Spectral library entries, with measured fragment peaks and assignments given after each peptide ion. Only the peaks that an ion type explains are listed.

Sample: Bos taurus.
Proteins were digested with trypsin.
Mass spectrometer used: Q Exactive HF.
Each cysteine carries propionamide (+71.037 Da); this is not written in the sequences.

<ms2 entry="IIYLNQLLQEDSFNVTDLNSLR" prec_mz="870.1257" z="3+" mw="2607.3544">
<peak_mz>186.12 199.18 201.12 214.12 227.18 228.13 242.15 243.11 249.16 262.12 277.16 288.20 332.11 356.19 373.14 375.23 390.24 391.19 489.28 503.32 602.36 717.39 728.39 745.42 810.39 818.43 841.48 858.50 917.51 954.56 971.59 1014.52 1031.55 1161.58 1178.60 1265.66 1380.67 1509.71</peak_mz>
<intensity>0.06 0.23 0.04 0.05 0.26 0.06 0.09 0.08 0.05 0.05 0.07 0.04 0.05 0.10 0.05 0.10 0.16 0.04 0.12 0.06 0.30 0.30 0.13 0.14 0.05 1.00 0.06 0.12 0.30 0.04 0.06 0.08 0.36 0.05 0.14 0.05 0.11 0.07</intensity>
<assignment>"internal NV-CO" "a2" "internal VT" "internal NV" "b2" "internal LN" "internal QL" "internal NQ" "internal IY-CO" "internal FN" "internal IY" "y2" "internal EDS" "internal LNQ" "internal QED" "y3" "b3" "internal YLN" "y4" "b4" "y5" "y6" "b6-NH3" "b6" "y14-H2O 2+" "y7" "b7-NH3" "b7" "y8" "b8-NH3" "b8" "y9-NH3" "y9" "y10-NH3" "y10" "y11" "y12" "y13"</assignment>
</ms2>
Estimated confidence: 99%

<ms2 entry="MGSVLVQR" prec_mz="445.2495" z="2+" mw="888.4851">
<peak_mz>72.08 84.04 86.10 101.07 104.05 158.09 161.07 175.12 189.07 258.09 276.10 303.17 402.24 515.33 614.39 701.42 758.45</peak_mz>
<intensity>0.45 0.17 1.00 0.14 0.55 0.05 0.05 0.21 0.16 0.10 0.07 0.10 0.17 0.37 0.07 0.11 0.20</intensity>
<assignment>"immonium V" "immonium Q-NH3" "immonium L/I" "immonium Q" "immonium M" "y1-NH3" "a2" "y1" "b2" "b3-H2O" "b3" "y2" "y3" "y4" "y5" "y6" "y7"</assignment>
</ms2>
Estimated confidence: 99%

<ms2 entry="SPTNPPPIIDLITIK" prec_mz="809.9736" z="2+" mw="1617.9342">
<peak_mz>129.10 130.09 147.11 157.10 171.11 185.09 199.11 211.14 216.10 229.12 268.13 286.14 313.15 361.24 382.17 383.16 400.18 561.86 610.39 633.36 1025.66 1122.71 1219.77</peak_mz>
<intensity>0.43 0.14 0.22 0.16 0.10 0.24 0.17 0.10 0.10 0.10 0.21 0.18 0.15 0.12 0.36 0.19 0.24 0.35 0.66 0.10 0.19 0.64 1.00</intensity>
<assignment>"y1-H2O" "y1-NH3" "y1" "a2" "internal PT-CO" "b2" "internal PT" "internal PI" "internal TN" "internal ID" "b3-H2O" "b3" "internal PTN" "y3" "b4-H2O" "b4-NH3" "b4" "y10 2+" "y11 2+" "internal PPPIID" "y9" "y10" "y11"</assignment>
</ms2>
Estimated confidence: 99%